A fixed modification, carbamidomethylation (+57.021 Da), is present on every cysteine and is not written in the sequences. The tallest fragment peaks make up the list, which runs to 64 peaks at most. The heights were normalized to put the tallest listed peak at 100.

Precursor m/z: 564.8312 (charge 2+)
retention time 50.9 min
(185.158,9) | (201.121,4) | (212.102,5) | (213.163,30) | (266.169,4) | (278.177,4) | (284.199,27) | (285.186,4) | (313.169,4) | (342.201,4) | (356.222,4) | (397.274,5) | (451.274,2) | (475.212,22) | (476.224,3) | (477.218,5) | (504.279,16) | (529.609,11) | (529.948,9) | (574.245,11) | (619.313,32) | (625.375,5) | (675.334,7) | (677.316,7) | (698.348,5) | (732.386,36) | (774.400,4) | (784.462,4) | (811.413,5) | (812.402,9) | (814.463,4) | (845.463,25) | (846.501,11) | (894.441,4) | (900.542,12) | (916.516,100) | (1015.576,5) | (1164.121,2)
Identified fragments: 504.279 y4 | 619.313 y5 +D | 732.386 y6 +L | 845.463 y7 +L | 916.516 y8 +A | 1015.576 y9 +V | 213.163 b2 +LV | 284.199 b3 +A | 397.274 b4 +L | 625.375 b6 +LD | 185.158 a2 | 342.201 LLD internal
Possible peptides: {"LVALLDTLDR": "99%"}
Modifications: none | Elemental formula: C50H89N13O16 | Precursor mass error: -6.4 ppm | Share of listed intensity explained: 64% | Backbone bonds with an ion: 6 of 9 | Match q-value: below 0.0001 | Neutral mass: 1127.648 Da | Order not fixed by the main ion series: T7-R10

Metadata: Protease: trypsin.